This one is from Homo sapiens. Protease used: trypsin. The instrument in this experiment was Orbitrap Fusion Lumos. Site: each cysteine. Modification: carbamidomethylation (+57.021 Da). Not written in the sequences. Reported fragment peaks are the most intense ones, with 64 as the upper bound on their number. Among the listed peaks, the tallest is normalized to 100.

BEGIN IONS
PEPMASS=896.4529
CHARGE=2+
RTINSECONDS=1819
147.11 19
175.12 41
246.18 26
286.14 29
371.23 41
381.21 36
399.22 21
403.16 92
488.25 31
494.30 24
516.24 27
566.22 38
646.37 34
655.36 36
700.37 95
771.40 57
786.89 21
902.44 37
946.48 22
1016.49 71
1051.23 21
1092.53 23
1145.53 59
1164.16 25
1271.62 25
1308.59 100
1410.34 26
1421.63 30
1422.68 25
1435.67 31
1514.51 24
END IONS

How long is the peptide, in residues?
15 residues in total.

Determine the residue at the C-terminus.
Arginine, i.e. R.

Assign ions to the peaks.
y1 +R 175.12, y6 700.37, y7 +A 771.40, y8 +M 902.44, y9 +N 1016.49, y10 +E 1145.53, y11 +Y 1308.59, b3 +LKE 371.23, b9 1092.53

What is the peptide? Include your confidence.
LKEIYENMAPGENKR (high, 99%)

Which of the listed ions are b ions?
b3 and b9.

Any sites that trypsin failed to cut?
Yes, 2: after K2 and K14.

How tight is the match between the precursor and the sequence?
Theoretical m/z = 896.4565, thus error = -4.1 ppm.